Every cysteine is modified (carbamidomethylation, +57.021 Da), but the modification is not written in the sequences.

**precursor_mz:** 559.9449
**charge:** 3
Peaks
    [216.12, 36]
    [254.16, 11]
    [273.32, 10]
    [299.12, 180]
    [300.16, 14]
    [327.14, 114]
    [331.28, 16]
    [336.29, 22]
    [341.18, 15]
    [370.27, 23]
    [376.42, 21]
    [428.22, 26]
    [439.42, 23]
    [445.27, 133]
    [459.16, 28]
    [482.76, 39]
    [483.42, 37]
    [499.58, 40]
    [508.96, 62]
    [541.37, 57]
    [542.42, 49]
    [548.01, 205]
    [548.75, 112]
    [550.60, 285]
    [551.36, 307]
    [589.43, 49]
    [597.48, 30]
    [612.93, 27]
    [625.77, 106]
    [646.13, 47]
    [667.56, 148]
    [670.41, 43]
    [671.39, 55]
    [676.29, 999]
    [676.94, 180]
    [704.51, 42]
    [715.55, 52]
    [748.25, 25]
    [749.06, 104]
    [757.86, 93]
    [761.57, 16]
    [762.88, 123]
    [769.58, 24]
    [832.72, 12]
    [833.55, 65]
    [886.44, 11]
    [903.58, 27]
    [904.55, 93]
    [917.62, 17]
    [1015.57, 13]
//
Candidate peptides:
* YYTGSR[Label:13C(6)15N(4)]DENVLSQK[Label:13C(6)15N(2)] - 0.99
Chemical formula: C59[13C]12H110N14[15N]6O26 | Precursor error: +0.2 ppm | Share of listed intensity explained: 46% | Bonds covered: 6 of 13 | Organism: Staphylococcus aureus | Stretches of unproven order: S5-N9, V10-L11, S12-K14
Identified fragments: a2 at 299.12, b2 at 327.14, y3 at 370.27, b3 at 428.22, b8-H2O²⁺ at 482.76, b9²⁺ at 548.75, y10²⁺ at 597.48, y11²⁺ at 625.77, y12-H2O²⁺ at 667.56, y12²⁺ at 676.29, y13-H2O²⁺ at 749.06, y13²⁺ at 757.86

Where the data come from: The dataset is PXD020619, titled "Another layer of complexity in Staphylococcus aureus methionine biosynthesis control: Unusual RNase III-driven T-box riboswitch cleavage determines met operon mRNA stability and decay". Species of origin: Staphylococcus aureus subsp. aureus str. Newman. Sample details: strain: Newman; material: cells; medium: chemically defined medium without methionine; treatment: methionine addition after methionine deprivation; dose: 10 mM methionine. The digest was prepared with trypsin. MS2 resolution: low (0.5 m/z tolerance).